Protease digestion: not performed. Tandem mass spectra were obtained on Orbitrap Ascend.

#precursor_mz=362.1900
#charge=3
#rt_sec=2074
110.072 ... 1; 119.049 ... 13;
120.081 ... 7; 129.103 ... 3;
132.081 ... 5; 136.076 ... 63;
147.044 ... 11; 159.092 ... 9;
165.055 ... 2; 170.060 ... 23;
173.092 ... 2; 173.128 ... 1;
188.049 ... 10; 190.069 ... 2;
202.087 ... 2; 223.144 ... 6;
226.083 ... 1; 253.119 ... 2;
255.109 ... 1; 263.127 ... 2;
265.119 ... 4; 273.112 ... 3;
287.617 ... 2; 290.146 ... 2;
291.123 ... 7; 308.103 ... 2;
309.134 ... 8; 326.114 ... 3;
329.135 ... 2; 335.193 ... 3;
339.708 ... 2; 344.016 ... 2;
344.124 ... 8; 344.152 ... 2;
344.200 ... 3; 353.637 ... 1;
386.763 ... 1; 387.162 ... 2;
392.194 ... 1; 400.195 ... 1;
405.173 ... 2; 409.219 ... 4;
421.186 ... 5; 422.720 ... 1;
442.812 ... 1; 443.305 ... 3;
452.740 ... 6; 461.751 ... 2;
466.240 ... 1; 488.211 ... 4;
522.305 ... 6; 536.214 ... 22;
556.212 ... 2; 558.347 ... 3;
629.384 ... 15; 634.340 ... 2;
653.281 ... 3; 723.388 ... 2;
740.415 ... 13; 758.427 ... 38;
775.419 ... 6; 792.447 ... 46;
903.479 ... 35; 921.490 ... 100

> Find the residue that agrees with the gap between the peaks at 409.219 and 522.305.
Peak-to-peak difference 113.086; matches leucine or isoleucine (L/I), residue mass 113.084.

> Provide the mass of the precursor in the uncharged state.
Computed: 1083.548 Da. Method: (m/z − 1.00728) × 3.

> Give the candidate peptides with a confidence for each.
YENRIRAY
Conf.: firm, 99%
Other contenders: nothing close

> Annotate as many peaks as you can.
136.08 (imm(Y)), 253.12 (y2), 265.12 (a2), 339.71 (y5 2+), 392.19 (y3-NH3), 400.20 (int ENR), 409.22 (y3), 452.74 (y7-NH3 2+), 522.31 (y4), 775.42 (y6-NH3), 792.45 (y6), 903.48 (b7), 921.49 (y7)

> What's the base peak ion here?
What appears at m/z 921.490 is y7, namely the last 7 residues (ENRIRAY), charge 1+.

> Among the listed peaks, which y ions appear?
y2, y3, y4, y5, y6 and y7.

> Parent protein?
Calcium uptake protein 1, mitochondrial (MICU1, Q9BPX6), residues 114 to 121.